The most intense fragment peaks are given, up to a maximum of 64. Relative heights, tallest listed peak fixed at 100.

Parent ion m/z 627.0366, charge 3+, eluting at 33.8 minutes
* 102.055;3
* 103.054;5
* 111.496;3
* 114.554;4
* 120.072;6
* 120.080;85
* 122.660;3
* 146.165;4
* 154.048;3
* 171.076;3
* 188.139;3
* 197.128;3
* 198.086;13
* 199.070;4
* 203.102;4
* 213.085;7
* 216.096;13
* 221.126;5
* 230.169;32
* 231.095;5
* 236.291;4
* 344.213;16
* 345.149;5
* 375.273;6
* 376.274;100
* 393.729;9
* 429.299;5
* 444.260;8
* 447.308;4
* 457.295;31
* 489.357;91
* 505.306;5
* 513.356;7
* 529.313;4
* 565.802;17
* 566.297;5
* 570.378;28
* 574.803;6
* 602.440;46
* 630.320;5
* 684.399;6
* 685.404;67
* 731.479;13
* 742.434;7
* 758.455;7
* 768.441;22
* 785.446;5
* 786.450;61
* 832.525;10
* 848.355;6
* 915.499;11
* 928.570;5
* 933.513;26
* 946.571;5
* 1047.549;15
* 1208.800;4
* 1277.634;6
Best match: [TMT6plex]-NLLDTFNTELLK[TMT6plex] (prob. 0.99)
Explained intensity: 82%
Protein match: Histone-lysine N-methyltransferase (KMT2A, A0A8V0ZWT3)
Observed mass: 1878.088 Da
Order not shown by the fragments: none
Annotation:
* 102.055;3 (imm. E)
* 103.054;5 (?)
* 111.496;3 (?)
* 114.554;4 (?)
* 120.072;6 (?)
* 120.080;85 (imm. F)
* 122.660;3 (?)
* 146.165;4 (?)
* 154.048;3 (?)
* 171.076;3 (?)
* 188.139;3 (?)
* 197.128;3 (?)
* 198.086;13 (int(NT-H2O))
* 199.070;4 (?)
* 203.102;4 (int(TE-CO))
* 213.085;7 (int(TE-H2O))
* 216.096;13 (int(NT))
* 221.126;5 (?)
* 230.169;32 (intact tag)
* 231.095;5 (int(TE))
* 236.291;4 (?)
* 344.213;16 (b1)
* 345.149;5 (?)
* 375.273;6 (?)
* 376.274;100 (y1)
* 393.729;9 (?)
* 429.299;5 (a2)
* 444.260;8 (?)
* 447.308;4 (?)
* 457.295;31 (b2)
* 489.357;91 (y2)
* 505.306;5 (?)
* 513.356;7 (?)
* 529.313;4 (?)
* 565.802;17 (?)
* 566.297;5 (?)
* 570.378;28 (b3)
* 574.803;6 (?)
* 602.440;46 (y3)
* 630.320;5 (?)
* 684.399;6 (?)
* 685.404;67 (b4)
* 731.479;13 (y4)
* 742.434;7 (?)
* 758.455;7 (a5)
* 768.441;22 (y11^2)
* 785.446;5 (?)
* 786.450;61 (b5)
* 832.525;10 (y5)
* 848.355;6 (?)
* 915.499;11 (b6-H2O)
* 928.570;5 (y6-H2O)
* 933.513;26 (b6)
* 946.571;5 (y6)
* 1047.549;15 (b7)
* 1208.800;4 (?)
* 1277.634;6 (b9)

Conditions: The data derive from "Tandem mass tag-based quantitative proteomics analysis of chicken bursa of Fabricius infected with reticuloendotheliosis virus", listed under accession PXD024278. Sample from Gallus gallus. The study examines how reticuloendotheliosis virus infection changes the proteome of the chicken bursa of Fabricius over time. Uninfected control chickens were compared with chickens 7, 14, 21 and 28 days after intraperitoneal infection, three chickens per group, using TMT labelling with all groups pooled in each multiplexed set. The sample: strain: specific-pathogen-free chicken; material: bursa of Fabricius; fraction: 8. Protease: trypsin. Precursors were fragmented using HCD; instrument: Q Exactive Plus.